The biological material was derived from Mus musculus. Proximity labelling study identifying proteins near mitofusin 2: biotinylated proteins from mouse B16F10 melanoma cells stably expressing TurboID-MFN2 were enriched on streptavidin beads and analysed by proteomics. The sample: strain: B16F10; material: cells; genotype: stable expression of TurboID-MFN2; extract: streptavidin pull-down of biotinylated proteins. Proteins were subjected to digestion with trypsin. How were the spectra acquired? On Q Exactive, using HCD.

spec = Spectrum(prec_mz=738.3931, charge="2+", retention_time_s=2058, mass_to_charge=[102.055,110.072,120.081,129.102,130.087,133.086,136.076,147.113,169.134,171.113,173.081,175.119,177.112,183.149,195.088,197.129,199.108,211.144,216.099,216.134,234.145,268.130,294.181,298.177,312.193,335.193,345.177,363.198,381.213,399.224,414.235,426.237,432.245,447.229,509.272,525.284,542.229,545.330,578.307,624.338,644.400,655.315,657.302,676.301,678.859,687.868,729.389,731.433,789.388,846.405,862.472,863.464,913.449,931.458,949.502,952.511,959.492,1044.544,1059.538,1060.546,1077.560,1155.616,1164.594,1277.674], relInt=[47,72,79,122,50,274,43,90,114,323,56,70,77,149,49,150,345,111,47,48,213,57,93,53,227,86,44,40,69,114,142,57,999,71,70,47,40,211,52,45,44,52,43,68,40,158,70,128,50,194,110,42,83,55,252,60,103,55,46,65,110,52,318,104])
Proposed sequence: TPLSQSMSVLPTSK, 99%
Elemental formula: C63H110N16O22S | Theoretical neutral mass: 1474.7701 Da | Precursor error: +1.0 ppm | Bond coverage: 13 of 13 | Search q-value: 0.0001 | Organism: Mus musculus | Precursor neutral mass: 1474.772 Da | Stretches of unproven order: none
Interpreted peaks: y1-H2O (129.10), y1-NH3 (130.09), y1 (147.11), a2 (171.11), internal-PL-CO (183.15), b2 (199.11), internal-PL (211.14), internal-SQ (216.10), y2-H2O (216.13), y2 (234.15), b3-H2O (294.18), internal-PLS (298.18), b3 (312.19), y3 (335.19), b4-H2O (381.21), b4 (399.22), y4-H2O (414.24), internal-PLSQ (426.24), y4 (432.25), b5-H2O (509.27), y5 (545.33), y6 (644.40), y13-H2O++ (678.86), y13++ (687.87), prec-H2O++ (729.39), y7 (731.43), y8 (862.47), b9-H2O (913.45), b9 (931.46), y9 (949.50), b10 (1044.54), y10-NH3 (1060.55), y10 (1077.56), y11 (1164.59), y12 (1277.67)